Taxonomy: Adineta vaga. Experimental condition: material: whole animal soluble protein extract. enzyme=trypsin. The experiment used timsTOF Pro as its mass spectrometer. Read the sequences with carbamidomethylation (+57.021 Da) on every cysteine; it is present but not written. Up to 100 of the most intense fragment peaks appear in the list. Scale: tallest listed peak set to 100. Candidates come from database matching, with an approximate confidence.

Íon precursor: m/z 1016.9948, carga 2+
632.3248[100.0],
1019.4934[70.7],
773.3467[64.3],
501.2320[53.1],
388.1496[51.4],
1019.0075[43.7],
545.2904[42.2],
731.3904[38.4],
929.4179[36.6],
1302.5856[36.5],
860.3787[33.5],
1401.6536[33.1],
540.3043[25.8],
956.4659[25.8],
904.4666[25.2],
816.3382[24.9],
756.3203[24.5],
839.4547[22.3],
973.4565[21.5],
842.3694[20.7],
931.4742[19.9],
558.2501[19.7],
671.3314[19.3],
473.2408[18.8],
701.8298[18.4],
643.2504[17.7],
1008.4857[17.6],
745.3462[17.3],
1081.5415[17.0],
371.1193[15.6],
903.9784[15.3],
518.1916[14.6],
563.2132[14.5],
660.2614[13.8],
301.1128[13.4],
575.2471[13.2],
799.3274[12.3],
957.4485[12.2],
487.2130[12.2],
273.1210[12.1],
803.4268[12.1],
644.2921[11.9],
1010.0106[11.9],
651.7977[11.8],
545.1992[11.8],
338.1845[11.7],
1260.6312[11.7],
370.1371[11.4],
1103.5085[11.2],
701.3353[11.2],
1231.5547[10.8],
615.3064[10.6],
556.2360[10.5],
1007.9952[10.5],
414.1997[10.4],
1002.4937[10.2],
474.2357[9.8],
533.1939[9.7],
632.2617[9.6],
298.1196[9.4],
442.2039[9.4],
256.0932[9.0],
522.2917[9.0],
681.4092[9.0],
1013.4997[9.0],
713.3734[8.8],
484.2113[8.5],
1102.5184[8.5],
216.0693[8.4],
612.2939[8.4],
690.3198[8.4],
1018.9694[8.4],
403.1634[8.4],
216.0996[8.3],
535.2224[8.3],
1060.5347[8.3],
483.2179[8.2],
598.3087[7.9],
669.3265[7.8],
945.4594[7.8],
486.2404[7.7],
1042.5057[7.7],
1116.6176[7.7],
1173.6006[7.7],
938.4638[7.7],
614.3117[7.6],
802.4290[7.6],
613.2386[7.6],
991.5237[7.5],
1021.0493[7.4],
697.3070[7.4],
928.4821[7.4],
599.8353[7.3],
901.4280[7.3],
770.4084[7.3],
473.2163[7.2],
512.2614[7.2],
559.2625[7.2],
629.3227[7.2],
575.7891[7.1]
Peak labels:
y6	632.3248
b7	773.3467
int SQGD	388.1496
y5	545.2904
y7	731.3904
b12	1302.5856
b8	860.3787
b13	1401.6536
int PISIE	540.3043
b7-NH3	756.3203
b9	973.4565
b8-H2O	842.3694
y9	931.4742
precursor-NH3^2	1008.4857
b5	563.2132
b6	660.2614
int QGD	301.1128
int SQG	273.1210
b5-H2O	545.1992
y12	1260.6312
b11	1231.5547
y6-NH3	615.3064
precursor-H2O^2	1007.9952
int QGDI	414.1997
b10	1102.5184
y10-H2O	1042.5057
y11	1173.6006
y6-H2O	614.3117
y8	802.4290
Suggested sequence: EDGFNPISIEEAVSQGDIL (confidence 99%)
Modifications: none
Elemental formula: C88H137N21O34
Error: +5.6 ppm
Intensity explained: 42%
Bonds covered: 10 of 18
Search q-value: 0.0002
From protein: Acetohydroxy-acid reductoisomerase (ilv3, A0A4V6MB81)
Protein positions: 60-78
Neutral mass: 2031.975 Da
Order not fixed by the main ion series: E1-N5, Q15-L19